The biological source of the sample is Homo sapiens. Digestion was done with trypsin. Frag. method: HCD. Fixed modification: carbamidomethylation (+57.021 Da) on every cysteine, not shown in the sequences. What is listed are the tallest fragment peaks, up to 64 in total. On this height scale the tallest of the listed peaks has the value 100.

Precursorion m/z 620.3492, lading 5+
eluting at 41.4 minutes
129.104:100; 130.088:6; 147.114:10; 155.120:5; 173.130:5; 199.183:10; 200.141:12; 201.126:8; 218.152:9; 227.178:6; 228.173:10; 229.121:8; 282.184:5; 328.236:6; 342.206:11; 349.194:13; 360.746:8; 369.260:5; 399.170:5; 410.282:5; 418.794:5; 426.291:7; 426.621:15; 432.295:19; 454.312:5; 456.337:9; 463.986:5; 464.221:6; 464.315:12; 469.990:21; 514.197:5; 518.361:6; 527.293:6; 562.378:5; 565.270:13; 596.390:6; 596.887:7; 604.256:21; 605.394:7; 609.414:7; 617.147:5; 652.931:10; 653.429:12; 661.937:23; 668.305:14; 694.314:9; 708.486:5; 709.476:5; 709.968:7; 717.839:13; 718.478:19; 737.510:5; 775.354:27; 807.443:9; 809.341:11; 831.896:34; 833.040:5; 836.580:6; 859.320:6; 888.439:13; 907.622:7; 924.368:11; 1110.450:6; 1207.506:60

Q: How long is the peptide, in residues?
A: 28 amino acid residues.

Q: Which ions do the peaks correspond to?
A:
ion	m/z
y1-H2O	129.104
y1-NH3	130.088
y1	147.114
internal IL-CO	199.183
b2	200.141
y2-NH3	201.126
y2	218.152
internal IL	227.178
internal VK	228.173
internal LD	229.121
internal PAL	282.184
b3	328.236
internal LLD	342.206
y3	349.194
b7-NH3^2	360.746
b7^2	369.260
internal PWD	399.170
b8-NH3^2	410.282
b8^2	418.794
b9^2	454.312
b4	456.337
y4	464.221
internal PWDD	514.197
b10^2	518.361
y5	565.270
b12-H2O^2	596.390
b12-H2O^2+i	596.887
y10^2	604.256
b12^2	605.394
b13-H2O^2	652.931
b13-NH3^2	653.429
b13^2	661.937
y11^2	668.305
y6	694.314
b14-H2O^2	709.476
b14-NH3^2	709.968
y12^2	717.839
b14^2	718.478
b7	737.510
y13^2	775.354
y7	809.341
y14^2	831.896
b8	836.580
y15^2	888.439
b9	907.622
y8	924.368
y9	1110.450
y10	1207.506

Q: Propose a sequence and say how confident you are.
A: KAKKPALVAKSSILLDVKPWDDETDMAK
Posterior probability: 99%
Not ruled out: -

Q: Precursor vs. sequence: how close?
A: Compared with the calculated m/z (620.3451), the error amounts to +6.5 ppm.

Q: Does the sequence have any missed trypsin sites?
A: Missed cleavages: 3; C-terminal to K1, K3 and K10.